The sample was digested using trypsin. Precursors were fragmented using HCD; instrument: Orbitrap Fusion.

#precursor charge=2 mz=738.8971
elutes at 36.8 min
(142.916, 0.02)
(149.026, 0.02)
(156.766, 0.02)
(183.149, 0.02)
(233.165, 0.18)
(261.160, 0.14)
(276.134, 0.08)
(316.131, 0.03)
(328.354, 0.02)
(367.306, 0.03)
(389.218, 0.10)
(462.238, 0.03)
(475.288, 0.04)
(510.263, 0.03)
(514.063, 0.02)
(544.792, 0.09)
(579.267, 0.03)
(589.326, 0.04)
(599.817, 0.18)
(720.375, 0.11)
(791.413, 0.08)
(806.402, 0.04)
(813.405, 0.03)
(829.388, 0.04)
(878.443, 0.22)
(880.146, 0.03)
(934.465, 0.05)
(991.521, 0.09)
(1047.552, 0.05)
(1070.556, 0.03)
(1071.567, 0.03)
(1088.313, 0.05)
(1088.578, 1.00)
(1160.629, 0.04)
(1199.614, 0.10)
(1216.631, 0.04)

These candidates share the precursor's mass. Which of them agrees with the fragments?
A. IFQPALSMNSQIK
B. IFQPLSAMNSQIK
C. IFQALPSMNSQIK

B fits best. How many b and y ions match? 9 for A, 11 for B and 8 for C.

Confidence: confident
Assigned peaks:
233.165,a2
261.160,b2
276.134,internal FQ
389.218,b3
475.288,y4
544.792,y10^2
589.326,y5
599.817,y11-18^2
720.375,y6
791.413,y7
878.443,y8
991.521,y9
1070.556,y10-18
1071.567,y10-17
1088.578,y10
1199.614,y11-17
1216.631,y11